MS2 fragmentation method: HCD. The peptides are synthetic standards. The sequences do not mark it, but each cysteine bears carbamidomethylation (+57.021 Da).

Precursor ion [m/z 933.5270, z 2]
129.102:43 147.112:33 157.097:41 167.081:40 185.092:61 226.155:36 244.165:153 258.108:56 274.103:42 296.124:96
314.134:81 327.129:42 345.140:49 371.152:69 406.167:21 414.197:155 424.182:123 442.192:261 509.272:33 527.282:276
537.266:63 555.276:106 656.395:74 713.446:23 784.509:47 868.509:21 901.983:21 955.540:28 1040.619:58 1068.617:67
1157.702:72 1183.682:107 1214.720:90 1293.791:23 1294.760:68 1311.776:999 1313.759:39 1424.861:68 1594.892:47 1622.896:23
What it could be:
* PSEGALPGPYIALRSIPK - 99%
Chemical formula: C86H140N22O24 | Backbone bonds with an ion: 10 of 17 | Precursor neutral mass: 1865.039 Da
Assignments:
129.102:43(y1-H2O) 147.112:33(y1) 157.097:41(a2) 167.081:40(b2-H2O) 185.092:61(b2) 226.155:36(y2-H2O) 244.165:153(y2) 258.108:56(int EGA) 274.103:42(int SEG) 296.124:96(b3-H2O)
314.134:81(b3) 327.129:42(unknown) 345.140:49(int SEGA) 371.152:69(b4) 406.167:21(unknown) 414.197:155(a5) 424.182:123(b5-H2O) 442.192:261(b5) 509.272:33(unknown) 527.282:276(a6)
537.266:63(b6-H2O) 555.276:106(b6) 656.395:74(y12^2) 713.446:23(unknown) 784.509:47(y7) 868.509:21(unknown) 901.983:21(unknown) 955.540:28(unknown) 1040.619:58(unknown) 1068.617:67(unknown)
1157.702:72(y10) 1183.682:107(unknown) 1214.720:90(y11) 1293.791:23(unknown) 1294.760:68(y12-NH3) 1311.776:999(y12) 1313.759:39(unknown) 1424.861:68(y13) 1594.892:47(a16) 1622.896:23(b16)